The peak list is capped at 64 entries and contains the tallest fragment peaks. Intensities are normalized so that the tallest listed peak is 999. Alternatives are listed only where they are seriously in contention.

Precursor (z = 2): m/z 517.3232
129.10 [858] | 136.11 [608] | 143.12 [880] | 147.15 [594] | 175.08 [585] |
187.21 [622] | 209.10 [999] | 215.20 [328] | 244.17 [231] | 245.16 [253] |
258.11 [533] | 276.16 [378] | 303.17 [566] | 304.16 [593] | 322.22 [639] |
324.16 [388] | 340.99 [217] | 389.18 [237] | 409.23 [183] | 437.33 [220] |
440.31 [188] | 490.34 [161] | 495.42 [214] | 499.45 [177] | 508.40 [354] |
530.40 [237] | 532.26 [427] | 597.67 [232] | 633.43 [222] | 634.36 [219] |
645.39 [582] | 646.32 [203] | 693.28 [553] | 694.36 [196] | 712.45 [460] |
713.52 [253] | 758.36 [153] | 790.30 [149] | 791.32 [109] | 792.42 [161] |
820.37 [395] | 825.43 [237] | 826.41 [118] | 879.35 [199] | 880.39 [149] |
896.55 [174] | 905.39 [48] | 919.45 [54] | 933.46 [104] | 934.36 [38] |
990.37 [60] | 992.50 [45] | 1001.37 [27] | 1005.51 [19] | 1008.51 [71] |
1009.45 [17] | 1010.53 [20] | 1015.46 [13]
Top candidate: HAIPIIIEK (high)
Chemical formula: C49H84N12O12 | Calculated monoisotopic mass: 1032.6332 Da | Precursor mass error: -1.3 ppm | Share of listed intensity explained: 43% | Bond coverage: 7 of 8 | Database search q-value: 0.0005 | Order not fixed by the main ion series: P4-I5
Peaks accounted for: 129.10 [y1-H2O], 147.15 [y1], 209.10 [b2], 276.16 [y2], 304.16 [b3-H2O], 322.22 [b3], 389.18 [y3], 508.40 [precursor-H2O 2+], 532.26 [b5], 645.39 [b6], 646.32 [b6 isotope], 712.45 [y6], 713.52 [y6 isotope], 758.36 [b7], 825.43 [y7], 826.41 [y7 isotope], 896.55 [y8]

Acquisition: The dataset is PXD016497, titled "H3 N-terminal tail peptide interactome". The sample comes from Xenopus laevis. Experimental condition: material: egg extract; extract: biotinylated H3.3 N-terminal tail peptide pull-down, streptavidin beads. Cleaved with trypsin. Tandem mass spectra were obtained on Orbitrap Fusion by means of HCD fragmentation. Fragments were measured at unit resolution, so match them within 0.5 m/z.